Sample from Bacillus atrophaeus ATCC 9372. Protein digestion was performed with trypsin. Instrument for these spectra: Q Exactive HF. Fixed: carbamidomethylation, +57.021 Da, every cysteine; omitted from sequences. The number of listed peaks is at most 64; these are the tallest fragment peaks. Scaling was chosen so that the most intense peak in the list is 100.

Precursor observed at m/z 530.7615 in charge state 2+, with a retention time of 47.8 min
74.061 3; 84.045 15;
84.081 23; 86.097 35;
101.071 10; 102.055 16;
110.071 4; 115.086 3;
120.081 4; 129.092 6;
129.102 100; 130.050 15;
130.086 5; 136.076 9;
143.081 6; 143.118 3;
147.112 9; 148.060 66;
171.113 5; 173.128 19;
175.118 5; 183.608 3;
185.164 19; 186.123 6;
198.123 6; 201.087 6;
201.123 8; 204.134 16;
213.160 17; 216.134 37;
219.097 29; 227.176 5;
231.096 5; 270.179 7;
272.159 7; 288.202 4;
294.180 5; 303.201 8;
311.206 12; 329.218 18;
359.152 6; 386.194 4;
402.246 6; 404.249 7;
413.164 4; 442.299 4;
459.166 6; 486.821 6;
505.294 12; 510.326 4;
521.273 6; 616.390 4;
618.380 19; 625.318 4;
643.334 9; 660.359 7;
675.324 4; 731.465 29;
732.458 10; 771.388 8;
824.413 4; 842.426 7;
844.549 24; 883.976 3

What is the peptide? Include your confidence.
VLAETEQAAE [0.99]

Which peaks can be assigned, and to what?
- imm T, 74.061
- imm E-H2O, 84.045
- imm L/I, 86.097
- imm Q, 101.071
- imm E, 102.055
- y1-H2O, 130.050
- y1, 148.060
- a2, 185.164
- y2-H2O, 201.087
- b2, 213.160
- y2, 219.097
- b6-H2O, 625.318
- b6, 643.334
- b7, 771.388
- b8-H2O, 824.413
- b8, 842.426
Probable co-eluting peptide: SKLLITTVGK, charge 2, m/z 530.34; its peaks: y1 147.112, y2 204.134, b2 216.134, y3 303.201, b3 329.218, y4 404.249, b4 442.299, y6 618.380, y7 731.465, y8 844.549